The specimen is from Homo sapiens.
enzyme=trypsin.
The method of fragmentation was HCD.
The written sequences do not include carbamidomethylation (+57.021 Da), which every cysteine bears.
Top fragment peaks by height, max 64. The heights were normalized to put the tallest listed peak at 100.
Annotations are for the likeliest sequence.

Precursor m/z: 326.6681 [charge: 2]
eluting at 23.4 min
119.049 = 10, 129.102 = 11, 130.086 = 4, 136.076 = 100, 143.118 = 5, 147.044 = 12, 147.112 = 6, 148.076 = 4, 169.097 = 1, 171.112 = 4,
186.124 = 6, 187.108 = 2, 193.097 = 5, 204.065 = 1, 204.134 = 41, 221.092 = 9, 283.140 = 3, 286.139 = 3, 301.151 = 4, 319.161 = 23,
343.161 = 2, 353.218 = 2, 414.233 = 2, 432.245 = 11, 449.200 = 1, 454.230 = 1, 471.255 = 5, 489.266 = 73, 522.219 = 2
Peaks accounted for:
y1	147.112
y2	204.134
y3	319.161
y4	432.245
y5	489.266
b2	221.092
b4	449.200
y1-H2O	129.102
y1-NH3	130.086
y2-H2O	186.124
y2-NH3	187.108
y3-H2O	301.151
y4-H2O	414.233
y5-H2O	471.255
a2	193.097
internal-GL-CO	143.118
internal-GL	171.112
internal-GLD	286.139
internal-GLDG	343.161
immonium Y	136.076
Proposed peptide: YGLDGK
Match confidence: 0.99
Elemental formula: C29H45N7O10; Backbone bonds with an ion: 5 of 5; From protein: Alpha-2-macroglobulin receptor-associated protein (LRPAP1, P30533); Residues: 122-127; Organism: Homo sapiens